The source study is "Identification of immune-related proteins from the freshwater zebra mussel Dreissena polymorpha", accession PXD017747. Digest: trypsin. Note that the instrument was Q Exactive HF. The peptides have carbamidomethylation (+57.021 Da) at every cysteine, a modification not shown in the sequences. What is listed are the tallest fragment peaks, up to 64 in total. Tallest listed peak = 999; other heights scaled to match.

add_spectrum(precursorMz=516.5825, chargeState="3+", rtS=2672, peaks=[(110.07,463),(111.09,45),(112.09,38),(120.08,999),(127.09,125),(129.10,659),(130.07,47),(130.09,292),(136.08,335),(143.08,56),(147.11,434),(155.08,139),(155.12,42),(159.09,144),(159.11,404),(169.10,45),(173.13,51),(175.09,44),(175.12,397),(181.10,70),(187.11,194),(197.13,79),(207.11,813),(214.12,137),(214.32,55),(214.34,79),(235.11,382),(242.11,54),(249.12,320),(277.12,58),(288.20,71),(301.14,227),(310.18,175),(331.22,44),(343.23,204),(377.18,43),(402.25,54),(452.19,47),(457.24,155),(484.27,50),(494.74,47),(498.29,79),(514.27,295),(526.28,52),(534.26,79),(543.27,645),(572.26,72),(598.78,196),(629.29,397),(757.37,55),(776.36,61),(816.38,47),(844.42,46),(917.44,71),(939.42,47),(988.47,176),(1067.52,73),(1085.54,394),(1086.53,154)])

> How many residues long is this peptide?
Number of residues: 14.

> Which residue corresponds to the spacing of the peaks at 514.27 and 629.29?
The observed gap, 115.02, agrees with the residue mass of asparagine (N) with deamidation, 115.03.

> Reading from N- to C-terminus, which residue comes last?
K, lysine.

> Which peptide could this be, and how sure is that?
  VSFEPGSSKN(deam)GFYK - 0.99

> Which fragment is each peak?
immonium F = 120.08, internal PG-28 = 127.09, y1-18 = 129.10, y1-17 = 130.09, immonium Y = 136.08, y1 = 147.11, internal PG = 155.08, a2 = 159.11, b2-18 = 169.10, b2 = 187.11, internal SF-28 = 207.11, internal SF = 235.11, internal PGS = 242.11, y4-17^2 = 249.12, internal FE = 277.12, y2 = 310.18, internal PGSSK = 457.24, y9^2 = 494.74, y4 = 514.27, y10-18^2 = 534.26, y10^2 = 543.27, internal PGSSKN(deam) = 572.26, y11-18^2 = 598.78, y5 = 629.29, y7 = 844.42, y9 = 988.47, y10-18 = 1067.52

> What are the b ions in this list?
b2.

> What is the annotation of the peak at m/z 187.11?
m/z: 187.11 | Ion: b2 | Description: the first 2 residues (VS), charge 1+

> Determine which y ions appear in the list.
y1, y2, y4, y5, y7, y9 and y10.